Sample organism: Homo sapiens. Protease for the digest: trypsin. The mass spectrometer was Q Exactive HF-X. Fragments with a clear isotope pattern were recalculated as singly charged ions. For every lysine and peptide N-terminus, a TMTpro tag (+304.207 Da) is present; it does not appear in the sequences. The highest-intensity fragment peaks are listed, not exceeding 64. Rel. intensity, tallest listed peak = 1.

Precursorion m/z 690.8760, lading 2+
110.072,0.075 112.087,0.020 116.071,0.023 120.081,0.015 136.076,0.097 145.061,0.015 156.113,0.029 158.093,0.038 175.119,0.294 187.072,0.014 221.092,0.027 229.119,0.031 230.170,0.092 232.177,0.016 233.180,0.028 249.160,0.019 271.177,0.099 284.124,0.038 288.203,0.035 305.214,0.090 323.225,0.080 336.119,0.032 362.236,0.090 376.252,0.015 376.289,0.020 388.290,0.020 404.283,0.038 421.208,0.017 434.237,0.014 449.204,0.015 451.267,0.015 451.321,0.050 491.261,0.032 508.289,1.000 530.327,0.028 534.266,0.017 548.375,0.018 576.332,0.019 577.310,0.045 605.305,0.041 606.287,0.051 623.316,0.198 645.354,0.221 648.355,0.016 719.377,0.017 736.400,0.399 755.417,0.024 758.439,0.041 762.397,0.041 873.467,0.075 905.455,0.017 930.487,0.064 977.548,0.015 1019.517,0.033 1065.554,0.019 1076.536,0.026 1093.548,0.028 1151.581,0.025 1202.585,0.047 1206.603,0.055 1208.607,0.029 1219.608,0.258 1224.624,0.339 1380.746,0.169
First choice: GPADIN[Deamidated]GYIR (0.99)
Molecular formula: C55[13C]7H98N14[15N]2O19; Mass error: +0.3 ppm; Bond coverage: 8 of 9; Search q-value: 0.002; Observed mass: 1379.737 Da
Annotated peaks:
112.087: immonium R-NH3
136.076: immonium Y
158.093: y1-NH3
175.119: y1
187.072: internal-AD
221.092: internal-GY
229.119: internal-DI
271.177: y2-NH3
284.124: internal-PAD
288.203: y2
305.214: tag ion
336.119: internal-N[Deamidated]GY
362.236: b1
434.237: y3-NH3
449.204: internal-IN[Deamidated]GY
451.267: y3
491.261: y4-NH3
508.289: y4
530.327: b3
606.287: y5-NH3
623.316: y5
645.354: b4
719.377: y6-NH3
736.400: y6
758.439: b5
873.467: b6
930.487: b7
1019.517: y9
1065.554: a8
1093.548: b8
1380.746: precursor